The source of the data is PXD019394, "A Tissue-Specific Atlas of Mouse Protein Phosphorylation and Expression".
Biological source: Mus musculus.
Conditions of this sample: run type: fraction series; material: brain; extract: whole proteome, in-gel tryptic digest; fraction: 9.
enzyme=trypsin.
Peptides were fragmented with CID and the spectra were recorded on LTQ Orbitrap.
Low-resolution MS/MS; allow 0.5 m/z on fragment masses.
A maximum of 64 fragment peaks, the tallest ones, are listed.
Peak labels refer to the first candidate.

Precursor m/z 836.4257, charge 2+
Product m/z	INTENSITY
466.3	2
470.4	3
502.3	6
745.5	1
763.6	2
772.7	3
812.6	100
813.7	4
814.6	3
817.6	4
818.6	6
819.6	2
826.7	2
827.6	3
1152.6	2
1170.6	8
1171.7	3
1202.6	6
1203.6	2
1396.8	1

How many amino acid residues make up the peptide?
15 amino acid residues.

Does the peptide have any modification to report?
No reportable modification.

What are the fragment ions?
[(470.4, "b4"), (502.3, "y4"), (745.5, "y6"), (772.7, "y14 2+"), (812.6, "b8"), (813.7, "b8 isotope"), (827.6, "prec-H2O 2+"), (1152.6, "b11-H2O"), (1170.6, "b11"), (1171.7, "b11 isotope"), (1202.6, "y11"), (1203.6, "y11 isotope"), (1396.8, "b13")]

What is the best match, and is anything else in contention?
1. KLLDGPSTDKDPEEK	99%

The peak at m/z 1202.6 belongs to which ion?
For m/z 1202.6, the assignment is y11: the last 11 residues (GPSTDKDPEEK), charge 1+.